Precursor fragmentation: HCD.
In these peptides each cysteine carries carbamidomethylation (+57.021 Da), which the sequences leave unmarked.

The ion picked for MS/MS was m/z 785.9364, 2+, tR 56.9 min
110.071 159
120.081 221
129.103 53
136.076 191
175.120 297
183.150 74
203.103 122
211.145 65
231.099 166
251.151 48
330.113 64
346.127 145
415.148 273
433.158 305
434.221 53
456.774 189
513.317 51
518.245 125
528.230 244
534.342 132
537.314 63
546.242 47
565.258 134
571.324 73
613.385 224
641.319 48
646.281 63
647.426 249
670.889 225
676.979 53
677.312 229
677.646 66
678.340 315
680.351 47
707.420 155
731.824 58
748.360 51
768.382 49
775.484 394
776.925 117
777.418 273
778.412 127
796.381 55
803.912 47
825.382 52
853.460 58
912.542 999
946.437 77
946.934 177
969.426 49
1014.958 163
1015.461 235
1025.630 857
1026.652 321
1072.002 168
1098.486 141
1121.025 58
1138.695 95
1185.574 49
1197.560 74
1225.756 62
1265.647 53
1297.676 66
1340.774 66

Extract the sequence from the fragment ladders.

The precursor ion (m/z 785.9364, charge 2+) has a neutral mass of 1569.858 Da.

Reading from the C-terminal end, the y series starts at water plus a proton (19.018):
y1 175.120: +156.102 = R
y ion 534.342: +359.222 = unidentified residues
y ion 647.426: +113.084 = L/I
y ion 775.484: +128.058 = Q
y ion 912.542: +137.058 = H
y ion 1025.630: +113.088 = L/I
y ion 1225.756: +200.126 = a gap, perhaps L/I + S, or T + V
y ion 1340.774: +115.018 = D
From the last y ion up to MH+: 230.09 = a gap, perhaps E + T, or M + V

b series, reading in from the N-terminus, initial value a proton (1.007):
b2 231.099: +230.092 = a gap, perhaps E + T, or M + V
b3 346.127: +115.028 = D
b4 433.158: +87.031 = S
b5 546.242: +113.084 = L/I
b7 796.381: +250.139 = a gap, perhaps H + L/I
b ion 1297.676: +501.295 = unidentified residues
What is left from the last b ion to MH+ less water: 255.18 = a gap, perhaps R + V

Given the precursor mass, the b ion at 1297.676 and the y ion at 534.342 break bonds that are 260.15 apart: a gap, perhaps F + L/I
Given the precursor mass, the b ion at 1297.676 and the y ion at 175.120 break bonds that are 99.08 apart: V

Partial sequence: <230.092>DSLLHQL<260.15>VR. L = Leu or Ile.

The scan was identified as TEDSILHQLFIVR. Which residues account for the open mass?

TE weighs 230.090, for the gap of 230.092.
FI weighs 260.152, for the gap of 260.15.
Calculated mass 1569.851 Da; observed 1569.858 Da.

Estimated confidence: 0.99
Fragment matches:
immonium H	110.071
immonium F	120.081
y1+	175.120
a2+	203.103
b2+	231.099
internal LH	251.151
b3+	346.127
b4-H2O+	415.148
b4+	433.158
y7++	456.774
y8++	513.317
a5+	518.245
b5-H2O+	528.230
y4+	534.342
b5+	546.242
y10++	613.385
b6-H2O+	641.319
y5+	647.426
y11++	670.889
y6+	775.484
parent-H2O++	776.925
parent-NH3++	777.418
b7+	796.381
y7+	912.542
y8+	1025.630
y10+	1225.756
b11+	1297.676
y11+	1340.774